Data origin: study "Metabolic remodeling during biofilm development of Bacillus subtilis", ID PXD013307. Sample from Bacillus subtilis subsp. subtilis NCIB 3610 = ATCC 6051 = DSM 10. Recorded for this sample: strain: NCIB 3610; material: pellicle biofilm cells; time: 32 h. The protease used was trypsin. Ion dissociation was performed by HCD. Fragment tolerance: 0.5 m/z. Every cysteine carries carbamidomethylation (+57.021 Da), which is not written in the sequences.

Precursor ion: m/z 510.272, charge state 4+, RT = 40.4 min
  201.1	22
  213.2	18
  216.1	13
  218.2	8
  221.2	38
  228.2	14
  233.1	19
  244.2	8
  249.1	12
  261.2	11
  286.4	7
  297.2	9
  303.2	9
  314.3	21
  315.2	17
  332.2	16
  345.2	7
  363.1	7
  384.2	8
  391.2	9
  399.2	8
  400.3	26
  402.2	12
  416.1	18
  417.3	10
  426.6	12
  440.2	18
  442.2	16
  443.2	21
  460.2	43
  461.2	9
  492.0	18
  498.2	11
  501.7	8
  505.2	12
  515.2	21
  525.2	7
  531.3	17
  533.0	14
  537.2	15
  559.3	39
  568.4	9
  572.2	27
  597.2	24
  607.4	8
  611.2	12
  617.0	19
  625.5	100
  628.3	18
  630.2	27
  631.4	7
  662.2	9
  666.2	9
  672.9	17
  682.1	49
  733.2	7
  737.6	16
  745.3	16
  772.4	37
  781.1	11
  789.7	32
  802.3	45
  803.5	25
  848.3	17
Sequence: SLLFSQLGGAFNHEHPKR (confidence 99%)
Mods: none | Calculated monoisotopic mass: 2037.0544 Da | Observed mass: 2037.059 Da | Order not fixed by the main ion series: S1-L2, S5-Q6, A10-E14, K17-R18
Peak labels: 303.2 y(2), 400.3 y(3), 537.2 y(4), 568.4 y(9) 2+, 597.2 y(10) 2+, 625.5 y(11) 2+, 682.1 y(12) 2+, 789.7 y(14) 2+, 201.1 b(2), 314.3 b(3)